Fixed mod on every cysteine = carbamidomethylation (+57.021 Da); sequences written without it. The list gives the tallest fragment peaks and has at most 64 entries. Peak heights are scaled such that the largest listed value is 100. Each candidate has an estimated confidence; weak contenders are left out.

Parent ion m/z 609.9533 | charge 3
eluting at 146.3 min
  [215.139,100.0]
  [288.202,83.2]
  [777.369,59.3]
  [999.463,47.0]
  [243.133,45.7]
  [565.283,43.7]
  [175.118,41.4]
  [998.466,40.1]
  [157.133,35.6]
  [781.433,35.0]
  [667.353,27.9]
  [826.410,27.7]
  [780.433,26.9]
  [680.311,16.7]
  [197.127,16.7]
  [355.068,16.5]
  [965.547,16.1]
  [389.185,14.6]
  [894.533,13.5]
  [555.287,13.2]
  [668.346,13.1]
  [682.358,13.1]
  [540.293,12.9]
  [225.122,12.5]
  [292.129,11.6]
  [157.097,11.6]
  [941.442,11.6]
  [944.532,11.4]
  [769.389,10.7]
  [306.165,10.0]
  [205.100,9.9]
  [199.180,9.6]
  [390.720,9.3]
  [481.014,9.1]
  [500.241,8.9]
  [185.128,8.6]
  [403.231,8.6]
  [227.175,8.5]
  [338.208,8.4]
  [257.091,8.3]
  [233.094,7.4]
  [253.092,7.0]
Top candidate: TMYQQSVVNPDGFWR, probable, 90%
Modified residues: none; Chemical formula: C82H118N22O24S; Calculated mass: 1826.8410 Da; Precursor error: -1.6 ppm; Backbone bonds with an ion: 5 of 14; From protein: Acetyl-coenzyme A synthetase 1 (acsA1, Q9I558); Taxon: Pseudomonas aeruginosa; Observed mass: 1826.838 Da
Annotation:
175.118	y1
205.100	a2
233.094	b2
389.185	y6++
565.283	y4
680.311	y5
777.369	y6

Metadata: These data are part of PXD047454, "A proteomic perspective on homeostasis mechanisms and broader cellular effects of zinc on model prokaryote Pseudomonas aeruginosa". This sample is of Pseudomonas aeruginosa PAO1 origin. Conditions of this sample: material: cells; medium: M9 minimal medium; time: 16 h (mid-log phase). Proteins were digested with trypsin. The peptides were measured on Q Exactive.